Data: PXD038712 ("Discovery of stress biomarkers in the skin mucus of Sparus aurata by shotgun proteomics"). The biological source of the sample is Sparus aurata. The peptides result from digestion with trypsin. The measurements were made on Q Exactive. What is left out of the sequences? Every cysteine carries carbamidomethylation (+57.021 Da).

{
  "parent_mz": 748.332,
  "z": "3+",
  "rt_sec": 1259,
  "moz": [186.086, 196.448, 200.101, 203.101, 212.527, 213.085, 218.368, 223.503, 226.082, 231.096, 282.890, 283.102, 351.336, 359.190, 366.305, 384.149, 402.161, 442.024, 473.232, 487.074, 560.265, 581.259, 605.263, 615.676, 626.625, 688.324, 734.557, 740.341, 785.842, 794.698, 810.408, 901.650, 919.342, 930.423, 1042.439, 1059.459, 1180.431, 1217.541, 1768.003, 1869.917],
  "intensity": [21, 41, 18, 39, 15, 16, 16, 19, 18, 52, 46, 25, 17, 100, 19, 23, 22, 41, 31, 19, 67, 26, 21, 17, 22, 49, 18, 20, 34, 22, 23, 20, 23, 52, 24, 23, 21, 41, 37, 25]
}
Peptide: TENGPVNGQEGTENQQSNPDK
How sure: probable, 90%
Modified residues: none; Share of listed intensity explained: 50%; Backbone bonds with an ion: 9 of 20; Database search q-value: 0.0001; From protein: Heat shock protein 4a (HSPA4, A0A671TS18); Location: 797-817; Organism: Sparus aurata; Order not fixed by the main ion series: T1-E2, N3-G4, P5-E10, G11-T12, N14-Q15, P19-K21
Identified fragments:
- int(GQ), 186.09
- a(2), 203.10
- b(2)-H2O, 213.09
- b(2), 231.10
- y(3), 359.19
- b(4)-H2O, 384.15
- b(4), 402.16
- y(4), 473.23
- y(5), 560.27
- b(6)-NH3, 581.26
- y(6), 688.32
- y(8), 930.42
- y(9)-NH3, 1042.44
- y(9), 1059.46
- y(11), 1217.54